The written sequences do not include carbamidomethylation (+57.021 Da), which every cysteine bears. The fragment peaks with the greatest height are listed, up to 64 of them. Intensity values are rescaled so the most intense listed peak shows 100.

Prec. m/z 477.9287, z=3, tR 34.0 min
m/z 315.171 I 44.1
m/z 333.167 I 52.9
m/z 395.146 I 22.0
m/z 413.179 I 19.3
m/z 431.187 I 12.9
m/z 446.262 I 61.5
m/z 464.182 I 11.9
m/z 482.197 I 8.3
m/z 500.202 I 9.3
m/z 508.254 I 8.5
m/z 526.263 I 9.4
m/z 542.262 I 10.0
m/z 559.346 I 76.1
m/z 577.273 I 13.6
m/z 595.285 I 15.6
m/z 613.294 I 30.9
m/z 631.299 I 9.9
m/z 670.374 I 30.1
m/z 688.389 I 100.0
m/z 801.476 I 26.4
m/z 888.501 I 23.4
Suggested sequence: ISTGGGASLELLEGK - 90%
Modifications: none | Formula: C61H106N16O23 | Monoisotopic mass: 1430.7617 Da | Share of listed intensity explained: 69% | Bonds covered: 5 of 14 | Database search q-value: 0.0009 | Precursor neutral mass: 1430.764 Da
Fragment annotation:
m/z 315.171: y3-H2O
m/z 446.262: y4
m/z 526.263: b7-H2O
m/z 559.346: y5
m/z 613.294: b8-H2O
m/z 631.299: b8
m/z 670.374: y6-H2O
m/z 688.389: y6
m/z 801.476: y7
m/z 888.501: y8

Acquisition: Sample origin: Arabidopsis thaliana. Sample details: strain: Col-0; time: 2.5 weeks growth; medium: soil, 16 hour photoperiod. Cleaved with trypsin. Source instrument: Q Exactive.